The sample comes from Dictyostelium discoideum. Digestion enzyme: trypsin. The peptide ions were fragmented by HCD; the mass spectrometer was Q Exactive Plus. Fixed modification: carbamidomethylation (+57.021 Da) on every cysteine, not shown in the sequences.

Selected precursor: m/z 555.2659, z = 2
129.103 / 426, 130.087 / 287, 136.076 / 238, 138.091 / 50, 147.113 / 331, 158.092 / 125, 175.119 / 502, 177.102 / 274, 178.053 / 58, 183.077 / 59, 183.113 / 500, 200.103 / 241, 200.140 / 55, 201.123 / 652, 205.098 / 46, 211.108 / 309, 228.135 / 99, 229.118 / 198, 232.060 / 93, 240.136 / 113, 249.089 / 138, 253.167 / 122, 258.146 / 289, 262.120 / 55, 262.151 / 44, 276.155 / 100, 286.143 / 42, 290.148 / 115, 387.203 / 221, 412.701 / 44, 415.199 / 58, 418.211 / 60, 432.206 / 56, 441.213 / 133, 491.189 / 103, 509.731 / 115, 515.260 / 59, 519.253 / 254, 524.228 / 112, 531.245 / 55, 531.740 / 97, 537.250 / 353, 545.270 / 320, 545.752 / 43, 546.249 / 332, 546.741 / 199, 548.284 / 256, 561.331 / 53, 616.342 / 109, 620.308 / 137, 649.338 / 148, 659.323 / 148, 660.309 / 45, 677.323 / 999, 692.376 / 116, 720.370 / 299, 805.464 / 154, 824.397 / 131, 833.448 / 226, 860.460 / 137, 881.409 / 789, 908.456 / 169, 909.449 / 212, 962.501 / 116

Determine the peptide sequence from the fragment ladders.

The precursor m/z of 555.2659 at charge 2+ translates to a neutral mass of 1108.517 Da.

From a start of water plus a proton (19.018), the y ions read from the C-terminal end:
y1 175.119: +156.101 = R
y2 290.148: +115.029 = D
y3 418.211: +128.063 = Q
y4 519.253: +101.042 = T
y5 620.308: +101.055 = T
y6 677.323: +57.015 = G
y7 824.397: +147.074 = F
y8 881.409: +57.012 = G
Last y ion to MH+: 228.12 = possibly D + L/I, or E + V (order not shown)

b series, read from the N-terminus, beginning at a proton (1.007):
b2 229.118: +228.111 = possibly D + L/I, or E + V, or M + P (order not shown)
b3 286.143: +57.025 = G

So far the sequence reads [gap 228.111]GFGTTQDR, with masses in place of the unread parts.

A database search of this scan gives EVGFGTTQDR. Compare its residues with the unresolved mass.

EV weighs 228.111, for the gap of 228.111.
Peptide mass: 1108.515 Da (calculated).

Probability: 99%
Ions assigned: 158.092 y1-NH3 | 175.119 y1 | 177.102 internal-GF-CO | 201.123 a2 | 205.098 internal-GF | 211.108 b2-H2O | 229.118 b2 | 258.146 a3 | 262.120 internal-GFG | 286.143 b3 | 290.148 y2 | 412.701 y7(2+) | 415.199 b4-H2O | 418.211 y3 | 432.206 y8-H2O(2+) | 441.213 y8(2+) | 519.253 y4 | 546.249 p-H2O(2+) | 546.741 p-NH3(2+) | 620.308 y5 | 659.323 y6-H2O | 660.309 y6-NH3 | 677.323 y6 | 824.397 y7 | 881.409 y8
Another precursor seems to contribute: IRYDTALEK (2+, m/z 554.80): 147.113 y1 | 276.155 y2 | 548.284 b4 | 561.331 y5 | 649.338 b5 | 720.370 b6 | 962.501 b8